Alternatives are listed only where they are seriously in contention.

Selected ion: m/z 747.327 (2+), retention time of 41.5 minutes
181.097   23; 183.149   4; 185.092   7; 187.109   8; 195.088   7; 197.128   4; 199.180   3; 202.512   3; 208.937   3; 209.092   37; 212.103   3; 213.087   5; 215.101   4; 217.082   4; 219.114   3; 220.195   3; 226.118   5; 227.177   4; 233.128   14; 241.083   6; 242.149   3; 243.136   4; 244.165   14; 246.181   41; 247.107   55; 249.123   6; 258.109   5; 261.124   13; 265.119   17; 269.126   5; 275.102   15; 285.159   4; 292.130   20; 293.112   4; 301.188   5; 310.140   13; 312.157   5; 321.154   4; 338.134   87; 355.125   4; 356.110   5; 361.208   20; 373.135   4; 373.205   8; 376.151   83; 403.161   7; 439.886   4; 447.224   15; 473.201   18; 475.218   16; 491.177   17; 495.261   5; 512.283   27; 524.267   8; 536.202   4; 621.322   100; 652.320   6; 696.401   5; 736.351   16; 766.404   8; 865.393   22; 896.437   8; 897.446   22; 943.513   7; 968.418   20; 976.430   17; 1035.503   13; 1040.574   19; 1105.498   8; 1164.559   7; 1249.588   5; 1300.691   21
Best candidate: [Gln->pyro-Glu]-QPEYQEDPYDVK
Match probability: 99%
Monoisotopic mass: 1492.6358 Da | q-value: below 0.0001 | Protein match: Cilia-and flagella-associated protein 96 (LMXM_09_0210, E9AMM0)
Assignments:
181.097,a2
209.092,b2
246.181,y2
310.140,a3
338.134,b3
355.125,internal-QED-H2O
361.208,y3
373.135,internal-QED
376.151,internal-DPY
475.218,internal-PYDV
491.177,internal-DPYD
524.267,y4
621.322,y5
736.351,y6
865.393,y7
976.430,y8-NH3

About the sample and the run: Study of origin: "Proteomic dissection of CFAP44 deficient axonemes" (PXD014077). This sample is of Leishmania mexicana MHOM/GT/2001/U1103 origin. Conditions of this sample: strain: MHOM/GT/2001/U1103 Cas9 T7; material: flagellar skeletons (axonemes) of promastigotes; genotype: parental (Cas9 T7); extract: detergent- and salt-insoluble flagellar skeleton fraction. Proteolysis was carried out with trypsin. Spectra were recorded on Q Exactive using HCD fragmentation.